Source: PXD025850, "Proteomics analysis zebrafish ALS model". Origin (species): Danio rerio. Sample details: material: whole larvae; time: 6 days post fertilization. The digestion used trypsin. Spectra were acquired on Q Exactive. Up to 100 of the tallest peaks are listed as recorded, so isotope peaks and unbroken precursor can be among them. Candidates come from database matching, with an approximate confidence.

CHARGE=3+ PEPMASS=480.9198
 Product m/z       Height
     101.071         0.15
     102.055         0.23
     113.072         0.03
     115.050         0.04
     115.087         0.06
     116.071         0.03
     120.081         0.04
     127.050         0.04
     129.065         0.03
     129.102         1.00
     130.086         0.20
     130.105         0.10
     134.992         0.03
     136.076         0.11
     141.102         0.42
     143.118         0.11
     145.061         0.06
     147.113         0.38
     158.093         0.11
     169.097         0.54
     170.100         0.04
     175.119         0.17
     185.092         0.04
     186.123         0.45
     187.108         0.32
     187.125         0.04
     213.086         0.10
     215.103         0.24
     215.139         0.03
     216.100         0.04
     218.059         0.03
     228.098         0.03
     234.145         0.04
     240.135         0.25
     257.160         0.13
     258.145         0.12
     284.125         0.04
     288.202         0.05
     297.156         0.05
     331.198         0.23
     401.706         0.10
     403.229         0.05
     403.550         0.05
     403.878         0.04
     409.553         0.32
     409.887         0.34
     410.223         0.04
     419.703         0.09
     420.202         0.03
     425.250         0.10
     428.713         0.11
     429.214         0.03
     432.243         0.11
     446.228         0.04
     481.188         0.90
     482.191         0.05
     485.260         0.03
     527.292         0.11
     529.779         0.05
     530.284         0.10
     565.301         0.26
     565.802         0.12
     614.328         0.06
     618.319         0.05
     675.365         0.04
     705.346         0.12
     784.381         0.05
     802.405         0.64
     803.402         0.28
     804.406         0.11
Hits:
#1 VDPAAGKPSGSAGAQK: 99%
Elemental formula: C60H101N19O22
Protein: Calpastatin (cast, A0A8M3ALB2)
Precursor neutral mass: 1439.738 Da
Order not fixed by the main ion series: V1-D2, A5-K7, G10-A12, G13-Q15
Peak identities:
129.102 → y1-H2O
802.405 → y9
147.113 → y1
409.887 → y14^3+ 13C
187.108 → a2
409.553 → y14^3+
803.402 → y9 13C
565.301 → y13^2+
240.135 → int. PAA
215.103 → b2
130.086 → y1-NH3
101.071 → imm. Q
257.160 → y2-H2O
705.346 → y8
258.145 → y2-NH3
565.802 → y13^2+ 13C
804.406 → y9 13C2
130.105 → y1-H2O 13C
425.250 → int. PAAGK
401.706 → y9^2+
618.319 → y7
403.229 → y4
297.156 → int. PAAG
529.779 → y12^2+
216.100 → int. GSA
410.223 → y14^3+ 13C2
284.125 → int. DPA
485.260 → y11-H2O^2+